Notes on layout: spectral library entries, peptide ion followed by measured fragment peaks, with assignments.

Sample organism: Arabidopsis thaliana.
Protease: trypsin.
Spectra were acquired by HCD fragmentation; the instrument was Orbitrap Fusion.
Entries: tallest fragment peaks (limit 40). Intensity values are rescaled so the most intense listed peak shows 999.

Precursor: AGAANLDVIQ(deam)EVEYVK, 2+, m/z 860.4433
120.080 98
129.065 127 b2
147.112 129 y1
155.081 186
181.628 153
186.087 131 AN internal
200.102 522 b3
228.134 121 NL internal
243.143 152 a4
246.180 142 y2
263.102 118
269.123 100
271.139 175 b4
297.118 193
340.160 290
368.156 579 b5-NH3
372.174 97 IQ(deam)E internal
382.208 99
385.183 140 b5
409.243 228 y3
410.203 120
453.244 230
481.240 231 b6-NH3
498.265 167 b6
538.287 296 y4
549.249 126
586.272 111
637.352 141 y5
685.341 150
766.393 168 y6
814.382 151
875.446 215
895.438 480 y7
1008.523 654 y8
1045.549 145
1107.590 390 y9
1222.618 999 y10
1230.639 92
1335.705 298 y11
1449.737 240 y12
Posterior probability: 99%

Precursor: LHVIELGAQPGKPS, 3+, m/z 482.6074
101.070 259 Q immonium
110.071 66 H immonium
120.080 72
129.065 113 GA internal
129.102 568
155.081 79 PG internal
166.060 58
173.128 380
175.119 78
186.123 506 GK internal
200.102 80 AQ internal
201.123 128
203.102 452 y2
234.125 61
237.133 62 HV internal
243.139 361 y5^2+
251.150 370 b2
258.155 190
283.176 765 PGK internal
298.163 125 y6-H2O^2+
322.153 71
331.197 108 y3
350.218 517 b3
373.182 82
380.229 63 PGKP internal
388.219 104 y4
463.302 152 b4
479.261 68 HVIE internal
485.271 999 y5
592.344 458 b5
595.319 58 y6-H2O
596.303 214 y6-NH3
600.310 63
649.364 169
705.430 134 b6
720.404 93
734.442 100
762.449 667 b7
832.322 71
833.486 177 b8
Posterior probability: 99%

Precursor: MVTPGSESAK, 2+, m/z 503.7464
84.081 101 K-NH3 immonium
104.053 211 M immonium
110.071 333
129.102 221 y1-H2O
130.086 85 y1-NH3
136.076 43
147.112 111 y1
158.100 210
181.617 50
181.636 72
201.123 49 y2-NH3
203.121 999 a2
213.086 62
228.112 59
231.116 503 b2
273.135 344
301.129 244
305.182 102 y3
326.149 43
332.164 161 b3
335.150 41
338.169 437 y7^2+
344.126 54
371.158 52 PGSE internal
379.685 59 y8-H2O^2+
388.693 159 y8^2+
429.219 53 b4
494.228 70
513.212 41
521.255 55 y5
560.197 47
578.278 174 y6
657.316 43 y7-H2O
675.329 845 y7
688.292 50
706.306 286
732.350 54
776.376 471 y8
869.372 61
875.441 60 y9
Posterior probability: 99%

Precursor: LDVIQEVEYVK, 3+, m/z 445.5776
101.071 158 Q immonium
102.055 282 E immonium
129.102 228 y1-H2O
130.086 224 y1-NH3
136.075 270 Y immonium
147.113 456 y1
181.619 90
181.639 90
183.113 155
185.165 155
187.108 172 DV-CO internal
201.123 232 a2
207.142 171
215.103 84 DV internal
229.118 786 b2
235.144 166
241.082 204
242.149 121 IQ internal
246.181 440 y2
258.109 109 QE internal
265.118 216 EY-CO internal
275.103 93 EY-H2O internal
293.113 291 EY internal
294.146 74
300.193 143 a3
312.154 71
328.187 999 b3
340.152 78 EVE-H2O internal
358.161 133 EVE internal
392.182 207 VEY internal
409.246 329 y3
413.276 118 a4
441.272 156 b4
469.193 151
520.277 214 y4-H2O
538.289 551 y4
637.357 314 y5
748.386 79 y6-H2O
766.403 143 y6
877.429 97 y7-NH3
Posterior probability: 99%